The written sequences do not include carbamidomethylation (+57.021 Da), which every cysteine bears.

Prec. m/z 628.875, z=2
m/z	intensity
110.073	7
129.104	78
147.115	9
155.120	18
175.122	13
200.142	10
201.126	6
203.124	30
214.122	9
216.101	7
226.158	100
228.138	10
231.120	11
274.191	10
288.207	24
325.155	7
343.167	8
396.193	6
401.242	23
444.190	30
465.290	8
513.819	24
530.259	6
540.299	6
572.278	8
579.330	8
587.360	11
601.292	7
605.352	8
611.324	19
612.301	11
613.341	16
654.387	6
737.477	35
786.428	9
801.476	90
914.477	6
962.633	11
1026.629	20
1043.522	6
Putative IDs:
#1 VMPKPVIAM[+15.9949]VR [confident, 99%]
Mods: oxidation on M9; Formula: C56H101N15O13S2; Monoisotopic mass: 1255.7145 Da; Explained intensity: 39%; Bond coverage: 6 of 10; Taxon: Brochothrix thermosphacta
Peak labels:
ion	m/z
y1	175.12
a2	203.12
b2	231.12
y2	274.19
y7++	401.24
y8++	465.29
y9++	513.82
y5	605.35
y7-CH4SO	737.48
y7	801.48
y9-CH4SO	962.63
y9	1026.63

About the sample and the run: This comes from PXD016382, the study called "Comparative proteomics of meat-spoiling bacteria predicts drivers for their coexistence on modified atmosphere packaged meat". Proteins were digested with trypsin. MS/MS on Q Exactive HF-X, fragmentation by HCD.